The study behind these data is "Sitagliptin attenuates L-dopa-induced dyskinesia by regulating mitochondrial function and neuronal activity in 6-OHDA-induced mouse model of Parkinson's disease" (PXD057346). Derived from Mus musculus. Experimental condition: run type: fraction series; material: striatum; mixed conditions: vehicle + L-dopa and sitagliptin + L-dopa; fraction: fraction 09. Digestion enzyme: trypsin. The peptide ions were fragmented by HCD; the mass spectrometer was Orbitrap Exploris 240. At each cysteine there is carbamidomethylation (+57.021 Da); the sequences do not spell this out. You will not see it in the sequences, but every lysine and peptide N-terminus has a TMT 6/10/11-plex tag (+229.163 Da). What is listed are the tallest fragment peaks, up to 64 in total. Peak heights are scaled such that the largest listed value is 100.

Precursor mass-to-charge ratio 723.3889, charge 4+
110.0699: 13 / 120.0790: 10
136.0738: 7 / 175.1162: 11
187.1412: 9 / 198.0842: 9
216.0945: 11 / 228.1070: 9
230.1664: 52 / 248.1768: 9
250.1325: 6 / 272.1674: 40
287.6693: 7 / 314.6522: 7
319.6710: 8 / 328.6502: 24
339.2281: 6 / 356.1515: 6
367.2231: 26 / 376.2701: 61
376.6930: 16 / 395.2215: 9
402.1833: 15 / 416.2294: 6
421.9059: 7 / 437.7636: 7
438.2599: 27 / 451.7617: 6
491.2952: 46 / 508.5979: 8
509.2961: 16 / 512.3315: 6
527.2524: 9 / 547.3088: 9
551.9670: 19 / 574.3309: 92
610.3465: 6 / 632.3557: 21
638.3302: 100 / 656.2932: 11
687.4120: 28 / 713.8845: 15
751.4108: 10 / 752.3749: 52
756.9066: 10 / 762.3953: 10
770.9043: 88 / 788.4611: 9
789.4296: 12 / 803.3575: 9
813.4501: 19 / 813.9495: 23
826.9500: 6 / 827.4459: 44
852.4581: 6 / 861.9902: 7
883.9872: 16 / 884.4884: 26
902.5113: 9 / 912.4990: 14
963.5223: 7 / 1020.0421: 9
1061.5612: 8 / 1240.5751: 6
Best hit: HAAENPGKYNILGTNTIM[+15.9949]DK [0.99]
Modifications: oxidation on M18
Monoisotopic mass: 2889.5627 Da
Matched intensity: 74%
Backbone bonds with an ion: 16 of 19
Protein's organism: Mus musculus
Fragment ions:
ion	m/z
immonium H	110.0699
immonium Y	136.0738
internal TN-H2O	198.0842
internal TN	216.0945
intact tag	230.1664
b4(2+)	319.6710
a1	339.2281
b1	367.2231
y1	376.2701
b5(2+)	376.6930
b8(3+)	421.9059
b2	438.2599
y2	491.2952
b3	509.2961
internal PGK	512.3315
b11(3+)	551.9670
y3-CH4SO	574.3309
b8(2+)	632.3557
y3	638.3302
y4-CH4SO	687.4120
b9(2+)	713.8845
y4	751.4108
b5	752.3749
b10-NH3(2+)	762.3953
b10(2+)	770.9043
y5-CH4SO	788.4611
internal PGKYN	789.4296
b11(2+)	827.4459
y5	852.4581
b12(2+)	883.9872
b12(2+) M+1	884.4884
internal PGKYNI	902.5113
b13(2+)	912.4990
b15(2+)	1020.0421
b16-H2O(2+)	1061.5612